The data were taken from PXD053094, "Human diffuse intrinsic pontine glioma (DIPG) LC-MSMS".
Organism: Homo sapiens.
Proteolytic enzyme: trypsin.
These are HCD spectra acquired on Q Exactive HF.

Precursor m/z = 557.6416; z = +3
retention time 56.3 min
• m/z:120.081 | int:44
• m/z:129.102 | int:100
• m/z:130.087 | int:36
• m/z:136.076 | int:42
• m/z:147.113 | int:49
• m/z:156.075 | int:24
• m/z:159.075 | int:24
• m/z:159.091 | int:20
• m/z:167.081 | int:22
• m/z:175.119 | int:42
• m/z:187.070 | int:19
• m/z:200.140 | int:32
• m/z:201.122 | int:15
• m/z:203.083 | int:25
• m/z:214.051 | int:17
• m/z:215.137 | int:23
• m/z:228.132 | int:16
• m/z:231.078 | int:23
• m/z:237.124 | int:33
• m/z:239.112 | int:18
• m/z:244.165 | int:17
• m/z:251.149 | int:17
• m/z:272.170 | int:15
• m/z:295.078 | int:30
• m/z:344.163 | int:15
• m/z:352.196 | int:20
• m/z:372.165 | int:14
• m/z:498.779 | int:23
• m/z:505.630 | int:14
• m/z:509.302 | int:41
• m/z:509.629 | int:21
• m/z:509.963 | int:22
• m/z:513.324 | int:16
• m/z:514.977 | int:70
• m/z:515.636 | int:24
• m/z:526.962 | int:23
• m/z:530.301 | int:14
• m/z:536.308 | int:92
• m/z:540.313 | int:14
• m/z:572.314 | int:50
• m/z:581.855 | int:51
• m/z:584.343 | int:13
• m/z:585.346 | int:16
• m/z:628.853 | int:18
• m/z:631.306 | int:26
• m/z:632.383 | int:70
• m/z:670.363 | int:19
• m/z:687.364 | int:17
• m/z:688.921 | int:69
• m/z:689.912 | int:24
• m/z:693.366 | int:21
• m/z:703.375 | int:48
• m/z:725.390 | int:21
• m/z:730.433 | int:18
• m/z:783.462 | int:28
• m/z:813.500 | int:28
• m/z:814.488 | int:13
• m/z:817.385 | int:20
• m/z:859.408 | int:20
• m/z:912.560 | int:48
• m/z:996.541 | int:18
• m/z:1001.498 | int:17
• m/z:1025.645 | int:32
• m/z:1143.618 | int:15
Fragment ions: 147.113 is y1 +K, 813.500 is y8, 912.560 is y9 +V, 1025.645 is y10 +L, 513.324 is y10^2, 581.855 is y11^2 +H, 632.383 is y12^2 +T, 688.921 is y13^2 +L, 295.078 is b2 +M[Oxidation]M[Oxidation], 129.102 is y1-18, 130.087 is y1-17, 540.313 is y6-18, 231.078 is b2-64, 344.163 is b3-64, 536.308 is precursor-64^3, 352.196 is int(LTH)
Candidate sequences: {"M[Oxidation]M[Oxidation]LTHLVVRPGLGSK": "high, 99%"}
Mods: oxidation on M1 and oxidation on M2 | Calculated monoisotopic mass: 1669.9008 Da | Mass error: +1.3 ppm | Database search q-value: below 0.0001 | Observed mass: 1669.903 Da